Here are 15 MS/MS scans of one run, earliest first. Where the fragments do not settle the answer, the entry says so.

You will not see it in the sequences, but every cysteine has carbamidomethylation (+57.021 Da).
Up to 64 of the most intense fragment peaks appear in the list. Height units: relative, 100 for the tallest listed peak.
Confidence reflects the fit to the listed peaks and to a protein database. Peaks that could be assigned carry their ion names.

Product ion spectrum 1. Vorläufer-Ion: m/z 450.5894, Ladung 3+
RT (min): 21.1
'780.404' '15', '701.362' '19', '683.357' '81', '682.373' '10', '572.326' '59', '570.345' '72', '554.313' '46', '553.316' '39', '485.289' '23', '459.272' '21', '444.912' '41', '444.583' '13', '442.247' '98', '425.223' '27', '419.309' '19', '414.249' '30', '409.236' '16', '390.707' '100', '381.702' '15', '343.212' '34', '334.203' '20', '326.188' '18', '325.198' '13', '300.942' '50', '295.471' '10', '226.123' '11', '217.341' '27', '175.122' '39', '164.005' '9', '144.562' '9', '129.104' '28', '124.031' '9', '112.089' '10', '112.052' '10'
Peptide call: unknown
Measured neutral mass: 1348.746 Da

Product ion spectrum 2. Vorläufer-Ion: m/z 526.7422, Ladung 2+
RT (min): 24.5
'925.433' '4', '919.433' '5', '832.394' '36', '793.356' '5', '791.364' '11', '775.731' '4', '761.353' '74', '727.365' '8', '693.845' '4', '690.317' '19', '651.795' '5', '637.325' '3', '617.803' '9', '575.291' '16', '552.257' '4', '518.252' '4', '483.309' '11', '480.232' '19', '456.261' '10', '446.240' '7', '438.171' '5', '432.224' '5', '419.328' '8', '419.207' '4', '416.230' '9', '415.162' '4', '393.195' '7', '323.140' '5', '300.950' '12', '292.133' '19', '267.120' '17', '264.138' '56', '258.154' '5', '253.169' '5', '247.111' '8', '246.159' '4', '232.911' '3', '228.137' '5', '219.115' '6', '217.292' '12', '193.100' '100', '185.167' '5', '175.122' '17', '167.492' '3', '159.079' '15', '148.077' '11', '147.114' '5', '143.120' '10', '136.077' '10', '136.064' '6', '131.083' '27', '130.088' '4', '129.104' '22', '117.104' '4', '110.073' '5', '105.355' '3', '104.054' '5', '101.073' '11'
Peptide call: no confident match
Measured neutral mass: 1051.470 Da

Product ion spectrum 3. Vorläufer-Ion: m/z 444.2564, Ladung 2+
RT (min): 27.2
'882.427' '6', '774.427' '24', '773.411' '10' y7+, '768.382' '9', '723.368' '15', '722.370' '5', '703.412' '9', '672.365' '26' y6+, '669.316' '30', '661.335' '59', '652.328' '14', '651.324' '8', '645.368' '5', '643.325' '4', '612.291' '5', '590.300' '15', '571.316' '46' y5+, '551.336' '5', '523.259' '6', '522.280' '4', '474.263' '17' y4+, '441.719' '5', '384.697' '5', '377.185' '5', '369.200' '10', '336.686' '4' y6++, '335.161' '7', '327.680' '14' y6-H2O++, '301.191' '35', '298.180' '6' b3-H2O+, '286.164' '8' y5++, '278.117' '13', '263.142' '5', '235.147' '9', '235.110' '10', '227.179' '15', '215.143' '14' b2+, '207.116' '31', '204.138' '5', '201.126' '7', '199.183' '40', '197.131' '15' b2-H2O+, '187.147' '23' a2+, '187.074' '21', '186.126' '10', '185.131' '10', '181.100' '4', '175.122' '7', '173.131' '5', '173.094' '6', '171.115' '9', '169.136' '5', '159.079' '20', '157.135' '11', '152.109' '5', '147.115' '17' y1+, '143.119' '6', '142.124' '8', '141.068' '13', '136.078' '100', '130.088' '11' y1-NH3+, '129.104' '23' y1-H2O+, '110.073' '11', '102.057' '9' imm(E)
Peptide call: LTTPPTEK via the M+1 peak
Probability correct: 90%
Share of listed intensity explained: 26%
Measured neutral mass: 886.498 Da (M+1 peak)
Another precursor seems to contribute: GEVYNVGGHNER, 3+, precursor 444.22. Ions: y1+ 175.122, b2+ 187.074, y5+ 612.291, y6+ 669.316, y7+ 768.382, y8+ 882.427

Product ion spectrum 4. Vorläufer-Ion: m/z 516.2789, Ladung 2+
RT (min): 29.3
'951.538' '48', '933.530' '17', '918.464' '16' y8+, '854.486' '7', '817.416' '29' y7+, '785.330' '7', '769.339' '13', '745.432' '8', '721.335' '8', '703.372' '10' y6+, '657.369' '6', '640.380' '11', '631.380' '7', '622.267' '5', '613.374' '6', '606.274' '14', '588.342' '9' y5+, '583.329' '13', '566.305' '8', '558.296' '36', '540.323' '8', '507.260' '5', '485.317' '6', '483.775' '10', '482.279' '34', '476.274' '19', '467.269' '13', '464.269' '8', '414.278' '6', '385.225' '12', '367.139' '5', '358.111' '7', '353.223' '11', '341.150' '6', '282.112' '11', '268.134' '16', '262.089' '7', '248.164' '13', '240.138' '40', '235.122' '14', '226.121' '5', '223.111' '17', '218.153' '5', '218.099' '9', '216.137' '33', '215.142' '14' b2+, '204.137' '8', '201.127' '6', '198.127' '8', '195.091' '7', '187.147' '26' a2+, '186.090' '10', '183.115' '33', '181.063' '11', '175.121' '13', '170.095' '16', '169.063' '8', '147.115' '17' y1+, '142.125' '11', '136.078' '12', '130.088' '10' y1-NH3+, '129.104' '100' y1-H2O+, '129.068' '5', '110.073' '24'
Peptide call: LTNDAEQLK
Probability correct: 85%
Share of listed intensity explained: 25%
Measured neutral mass: 1030.543 Da

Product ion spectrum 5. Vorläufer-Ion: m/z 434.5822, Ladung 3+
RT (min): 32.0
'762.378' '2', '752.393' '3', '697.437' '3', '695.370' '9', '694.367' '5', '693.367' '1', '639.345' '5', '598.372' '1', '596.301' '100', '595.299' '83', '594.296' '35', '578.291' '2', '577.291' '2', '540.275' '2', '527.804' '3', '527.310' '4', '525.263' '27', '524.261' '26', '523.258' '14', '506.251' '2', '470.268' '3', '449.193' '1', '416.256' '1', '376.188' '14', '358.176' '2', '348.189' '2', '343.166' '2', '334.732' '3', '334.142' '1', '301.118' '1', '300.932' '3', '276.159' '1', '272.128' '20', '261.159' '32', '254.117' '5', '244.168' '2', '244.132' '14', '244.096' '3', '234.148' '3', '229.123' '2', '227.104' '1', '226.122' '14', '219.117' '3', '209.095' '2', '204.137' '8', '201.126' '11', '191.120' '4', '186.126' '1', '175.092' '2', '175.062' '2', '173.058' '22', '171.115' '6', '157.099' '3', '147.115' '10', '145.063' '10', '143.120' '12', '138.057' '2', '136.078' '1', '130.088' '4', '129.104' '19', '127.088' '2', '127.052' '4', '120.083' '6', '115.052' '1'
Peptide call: not identified
Measured neutral mass: 1300.725 Da

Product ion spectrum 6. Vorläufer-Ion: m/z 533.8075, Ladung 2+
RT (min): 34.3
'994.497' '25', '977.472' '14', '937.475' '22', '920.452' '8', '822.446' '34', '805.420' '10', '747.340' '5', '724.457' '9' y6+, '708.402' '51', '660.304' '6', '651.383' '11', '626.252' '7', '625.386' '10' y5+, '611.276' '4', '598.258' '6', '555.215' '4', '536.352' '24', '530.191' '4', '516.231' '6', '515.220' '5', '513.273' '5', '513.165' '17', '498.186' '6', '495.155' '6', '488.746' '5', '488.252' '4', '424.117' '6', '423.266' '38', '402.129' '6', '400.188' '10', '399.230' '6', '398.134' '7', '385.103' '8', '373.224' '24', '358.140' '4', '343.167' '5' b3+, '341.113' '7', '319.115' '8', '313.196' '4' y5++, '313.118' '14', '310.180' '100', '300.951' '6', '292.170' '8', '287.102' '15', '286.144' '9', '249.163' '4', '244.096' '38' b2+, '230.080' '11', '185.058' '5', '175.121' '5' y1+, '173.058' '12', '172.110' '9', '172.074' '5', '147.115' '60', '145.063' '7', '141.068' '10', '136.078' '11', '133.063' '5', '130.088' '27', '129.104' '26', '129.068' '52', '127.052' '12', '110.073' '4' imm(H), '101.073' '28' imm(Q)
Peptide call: DQVVHIVTR
Probability correct: 25%
Measured neutral mass: 1065.600 Da
Another precursor seems to contribute: AGDNGDIIYK, 2+, precursor 533.27. Ions: b2+ 129.068, y1+ 147.115, y2+ 310.180, b4+ 358.140, y3+ 423.266, b6+ 530.191, y4+ 536.352, y5+ 651.383, y6+ 708.402, y7+ 822.446, y8+ 937.475, y9+ 994.497

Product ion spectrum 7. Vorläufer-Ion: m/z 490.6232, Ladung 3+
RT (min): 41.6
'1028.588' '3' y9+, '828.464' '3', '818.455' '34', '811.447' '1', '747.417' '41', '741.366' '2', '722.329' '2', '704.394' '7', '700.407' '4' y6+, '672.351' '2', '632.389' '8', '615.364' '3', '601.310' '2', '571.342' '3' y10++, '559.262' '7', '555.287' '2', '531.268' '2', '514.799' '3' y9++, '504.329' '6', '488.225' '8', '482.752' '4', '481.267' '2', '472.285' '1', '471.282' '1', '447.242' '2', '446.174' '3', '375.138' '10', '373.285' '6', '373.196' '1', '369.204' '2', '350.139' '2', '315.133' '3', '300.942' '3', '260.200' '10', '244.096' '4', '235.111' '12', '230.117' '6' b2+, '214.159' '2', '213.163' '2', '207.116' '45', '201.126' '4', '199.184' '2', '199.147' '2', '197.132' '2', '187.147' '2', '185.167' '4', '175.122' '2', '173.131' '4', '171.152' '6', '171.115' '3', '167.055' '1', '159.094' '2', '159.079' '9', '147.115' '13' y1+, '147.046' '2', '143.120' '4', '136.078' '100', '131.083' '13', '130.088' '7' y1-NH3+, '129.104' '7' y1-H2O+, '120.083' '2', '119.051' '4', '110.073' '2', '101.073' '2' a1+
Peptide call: QTVIQVTPSQLQK
Probability correct: 30%
Measured neutral mass: 1468.848 Da

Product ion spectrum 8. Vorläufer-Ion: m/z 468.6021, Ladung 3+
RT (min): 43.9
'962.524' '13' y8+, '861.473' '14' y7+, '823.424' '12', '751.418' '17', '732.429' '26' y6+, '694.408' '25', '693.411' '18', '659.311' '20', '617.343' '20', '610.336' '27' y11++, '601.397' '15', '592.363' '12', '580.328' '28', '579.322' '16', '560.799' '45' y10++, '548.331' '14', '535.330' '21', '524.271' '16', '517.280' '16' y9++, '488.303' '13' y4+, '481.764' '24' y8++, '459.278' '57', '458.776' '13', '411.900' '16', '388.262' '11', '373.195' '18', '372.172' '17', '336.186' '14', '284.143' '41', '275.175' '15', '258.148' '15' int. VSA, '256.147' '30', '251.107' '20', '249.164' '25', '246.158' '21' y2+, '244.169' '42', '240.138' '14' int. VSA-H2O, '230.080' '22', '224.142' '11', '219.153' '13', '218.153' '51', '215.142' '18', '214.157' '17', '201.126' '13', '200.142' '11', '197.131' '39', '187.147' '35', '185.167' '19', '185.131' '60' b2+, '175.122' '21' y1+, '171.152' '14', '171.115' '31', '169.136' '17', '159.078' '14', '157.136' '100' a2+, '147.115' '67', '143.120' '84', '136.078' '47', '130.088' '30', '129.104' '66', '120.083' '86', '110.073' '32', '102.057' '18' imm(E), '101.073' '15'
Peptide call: ALVSATEMLNKAR
Probability correct: 99%
Share of listed intensity explained: 25%
Measured neutral mass: 1402.784 Da

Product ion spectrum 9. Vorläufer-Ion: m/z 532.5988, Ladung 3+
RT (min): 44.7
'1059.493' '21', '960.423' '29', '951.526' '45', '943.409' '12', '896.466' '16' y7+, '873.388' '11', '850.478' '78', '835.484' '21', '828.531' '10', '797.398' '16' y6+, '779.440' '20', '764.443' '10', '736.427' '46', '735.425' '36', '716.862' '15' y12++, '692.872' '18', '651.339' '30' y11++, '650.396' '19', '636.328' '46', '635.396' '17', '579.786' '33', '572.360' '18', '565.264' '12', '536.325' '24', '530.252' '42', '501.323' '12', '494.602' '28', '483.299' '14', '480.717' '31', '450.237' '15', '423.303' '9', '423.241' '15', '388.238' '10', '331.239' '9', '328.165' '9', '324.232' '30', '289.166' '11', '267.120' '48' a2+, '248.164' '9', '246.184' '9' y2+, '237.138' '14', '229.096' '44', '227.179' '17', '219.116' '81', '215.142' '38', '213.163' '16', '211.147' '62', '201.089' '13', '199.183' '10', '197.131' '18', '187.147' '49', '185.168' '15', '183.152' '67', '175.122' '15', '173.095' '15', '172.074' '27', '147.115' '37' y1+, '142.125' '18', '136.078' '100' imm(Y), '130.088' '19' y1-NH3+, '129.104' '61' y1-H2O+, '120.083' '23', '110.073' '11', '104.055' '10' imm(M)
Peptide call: YMGGYKVCYDLVK
Probability correct: 95%
Share of listed intensity explained: 21%
Measured neutral mass: 1594.775 Da
Another precursor seems to contribute: NGGVYALVGGR, 2+, precursor 531.80. Ions: b2+ 172.074, y1+ 175.122, b3+ 229.096, y3+ 289.166, b4+ 328.165, y4+ 388.238, y5+ 501.323, y6+ 572.360, y7+ 735.425

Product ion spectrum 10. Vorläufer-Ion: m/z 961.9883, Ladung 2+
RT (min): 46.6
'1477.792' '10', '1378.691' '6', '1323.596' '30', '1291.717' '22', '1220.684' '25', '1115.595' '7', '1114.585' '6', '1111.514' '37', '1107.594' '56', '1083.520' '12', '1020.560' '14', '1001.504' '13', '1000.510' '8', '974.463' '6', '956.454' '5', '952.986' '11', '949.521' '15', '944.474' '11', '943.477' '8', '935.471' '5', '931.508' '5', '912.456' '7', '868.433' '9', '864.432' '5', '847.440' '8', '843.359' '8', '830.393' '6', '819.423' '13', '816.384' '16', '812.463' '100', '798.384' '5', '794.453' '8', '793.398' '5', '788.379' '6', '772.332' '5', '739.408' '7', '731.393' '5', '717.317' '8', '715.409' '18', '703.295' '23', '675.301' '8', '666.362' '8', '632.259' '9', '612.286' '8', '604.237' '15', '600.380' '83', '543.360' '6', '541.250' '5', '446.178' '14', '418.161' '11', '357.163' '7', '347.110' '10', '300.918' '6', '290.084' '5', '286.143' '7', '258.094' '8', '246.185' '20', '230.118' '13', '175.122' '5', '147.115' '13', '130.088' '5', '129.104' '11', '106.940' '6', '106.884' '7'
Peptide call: not identified
Measured neutral mass: 1921.962 Da

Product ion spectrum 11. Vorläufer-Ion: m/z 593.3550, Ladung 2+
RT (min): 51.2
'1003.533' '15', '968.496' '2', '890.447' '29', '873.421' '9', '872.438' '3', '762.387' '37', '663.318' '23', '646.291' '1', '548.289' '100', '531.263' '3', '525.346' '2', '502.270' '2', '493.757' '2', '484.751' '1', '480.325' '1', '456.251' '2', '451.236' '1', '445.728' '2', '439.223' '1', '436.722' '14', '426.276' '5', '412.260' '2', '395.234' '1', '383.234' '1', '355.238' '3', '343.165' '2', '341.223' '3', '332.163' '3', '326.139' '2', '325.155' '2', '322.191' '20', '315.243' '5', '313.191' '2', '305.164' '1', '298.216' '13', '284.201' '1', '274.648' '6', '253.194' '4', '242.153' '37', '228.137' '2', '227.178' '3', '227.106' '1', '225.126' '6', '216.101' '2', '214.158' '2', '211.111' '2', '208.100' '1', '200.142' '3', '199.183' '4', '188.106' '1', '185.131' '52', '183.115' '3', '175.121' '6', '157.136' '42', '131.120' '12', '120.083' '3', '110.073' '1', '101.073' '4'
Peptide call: none found
Measured neutral mass: 1184.695 Da

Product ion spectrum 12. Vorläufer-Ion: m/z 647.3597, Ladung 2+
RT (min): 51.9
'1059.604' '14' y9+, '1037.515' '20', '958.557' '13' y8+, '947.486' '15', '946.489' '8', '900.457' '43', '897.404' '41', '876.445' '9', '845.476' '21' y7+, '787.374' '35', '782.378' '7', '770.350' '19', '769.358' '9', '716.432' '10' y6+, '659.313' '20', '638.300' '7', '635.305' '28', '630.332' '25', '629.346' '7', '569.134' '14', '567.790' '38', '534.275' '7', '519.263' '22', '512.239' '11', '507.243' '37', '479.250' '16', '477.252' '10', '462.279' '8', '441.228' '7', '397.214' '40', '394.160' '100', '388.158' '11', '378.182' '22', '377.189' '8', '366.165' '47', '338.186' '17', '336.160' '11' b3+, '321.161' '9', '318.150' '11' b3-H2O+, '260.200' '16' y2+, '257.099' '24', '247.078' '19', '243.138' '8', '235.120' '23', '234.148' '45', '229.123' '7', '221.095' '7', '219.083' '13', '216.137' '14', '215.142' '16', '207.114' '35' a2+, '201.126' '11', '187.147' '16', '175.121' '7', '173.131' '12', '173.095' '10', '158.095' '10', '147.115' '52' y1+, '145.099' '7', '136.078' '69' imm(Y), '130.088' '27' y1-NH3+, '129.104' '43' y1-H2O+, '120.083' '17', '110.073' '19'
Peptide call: AYTLEEDIVLK
Probability correct: 95%
Share of listed intensity explained: 24%
Measured neutral mass: 1292.705 Da

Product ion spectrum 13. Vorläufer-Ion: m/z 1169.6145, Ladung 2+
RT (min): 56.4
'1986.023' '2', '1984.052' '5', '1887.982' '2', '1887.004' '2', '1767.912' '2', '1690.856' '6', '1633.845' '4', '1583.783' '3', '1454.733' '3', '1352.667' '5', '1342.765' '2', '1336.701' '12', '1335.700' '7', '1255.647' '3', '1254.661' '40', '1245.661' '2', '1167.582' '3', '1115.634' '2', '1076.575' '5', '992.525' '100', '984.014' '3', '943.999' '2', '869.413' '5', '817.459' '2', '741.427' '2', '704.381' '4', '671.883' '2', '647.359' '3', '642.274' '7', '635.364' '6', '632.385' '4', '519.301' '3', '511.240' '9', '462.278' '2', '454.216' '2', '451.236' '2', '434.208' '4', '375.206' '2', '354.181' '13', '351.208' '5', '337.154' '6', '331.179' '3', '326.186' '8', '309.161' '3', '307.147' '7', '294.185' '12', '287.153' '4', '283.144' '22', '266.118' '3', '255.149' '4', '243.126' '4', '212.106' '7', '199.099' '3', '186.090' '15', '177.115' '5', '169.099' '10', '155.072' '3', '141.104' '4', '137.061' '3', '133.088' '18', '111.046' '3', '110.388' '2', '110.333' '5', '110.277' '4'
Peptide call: unknown
Measured neutral mass: 2337.214 Da

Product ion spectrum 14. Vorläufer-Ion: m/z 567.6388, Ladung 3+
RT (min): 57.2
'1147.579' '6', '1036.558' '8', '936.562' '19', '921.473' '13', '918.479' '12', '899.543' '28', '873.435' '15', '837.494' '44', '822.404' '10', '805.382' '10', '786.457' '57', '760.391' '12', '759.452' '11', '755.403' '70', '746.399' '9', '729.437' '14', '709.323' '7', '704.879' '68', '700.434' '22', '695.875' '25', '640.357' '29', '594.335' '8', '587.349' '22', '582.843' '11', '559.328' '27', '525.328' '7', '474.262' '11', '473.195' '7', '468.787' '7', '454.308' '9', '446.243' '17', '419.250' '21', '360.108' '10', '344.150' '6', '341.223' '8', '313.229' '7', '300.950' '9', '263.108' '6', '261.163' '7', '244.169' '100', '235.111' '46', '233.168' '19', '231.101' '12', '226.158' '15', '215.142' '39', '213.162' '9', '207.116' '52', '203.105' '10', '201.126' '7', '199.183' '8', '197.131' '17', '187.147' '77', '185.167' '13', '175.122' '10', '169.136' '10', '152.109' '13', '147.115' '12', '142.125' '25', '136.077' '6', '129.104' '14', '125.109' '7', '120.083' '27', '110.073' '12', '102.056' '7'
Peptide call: not identified
Measured neutral mass: 1699.895 Da

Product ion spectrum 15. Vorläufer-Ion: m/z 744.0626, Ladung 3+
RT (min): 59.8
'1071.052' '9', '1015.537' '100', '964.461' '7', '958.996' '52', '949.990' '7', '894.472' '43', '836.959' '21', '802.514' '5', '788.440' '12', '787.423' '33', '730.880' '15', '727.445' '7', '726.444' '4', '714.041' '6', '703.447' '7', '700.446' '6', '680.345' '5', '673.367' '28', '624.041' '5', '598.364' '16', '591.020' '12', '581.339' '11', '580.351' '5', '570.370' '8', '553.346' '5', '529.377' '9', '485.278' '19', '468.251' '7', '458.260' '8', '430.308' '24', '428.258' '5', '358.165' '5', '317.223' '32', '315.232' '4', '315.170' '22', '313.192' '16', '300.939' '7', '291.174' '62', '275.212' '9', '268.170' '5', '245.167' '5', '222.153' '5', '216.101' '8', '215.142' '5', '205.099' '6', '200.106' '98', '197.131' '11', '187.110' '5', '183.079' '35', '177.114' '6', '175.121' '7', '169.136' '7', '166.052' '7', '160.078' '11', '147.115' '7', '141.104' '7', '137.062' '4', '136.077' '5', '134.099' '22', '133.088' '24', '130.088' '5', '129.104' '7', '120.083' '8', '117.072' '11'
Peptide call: not identified
Measured neutral mass: 2229.166 Da

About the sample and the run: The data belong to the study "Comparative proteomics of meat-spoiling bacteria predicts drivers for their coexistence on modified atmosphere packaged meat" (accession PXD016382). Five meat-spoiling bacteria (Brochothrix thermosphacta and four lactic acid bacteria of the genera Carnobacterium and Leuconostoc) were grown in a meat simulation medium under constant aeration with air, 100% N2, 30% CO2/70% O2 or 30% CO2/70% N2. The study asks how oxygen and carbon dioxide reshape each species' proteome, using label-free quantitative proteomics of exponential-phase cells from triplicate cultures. Sample details: material: bacterial cells; medium: meat simulation medium; time: exponential growth phase. The proteins had been digested by trypsin. MS2 spectra: HCD, acquired on Q Exactive HF-X.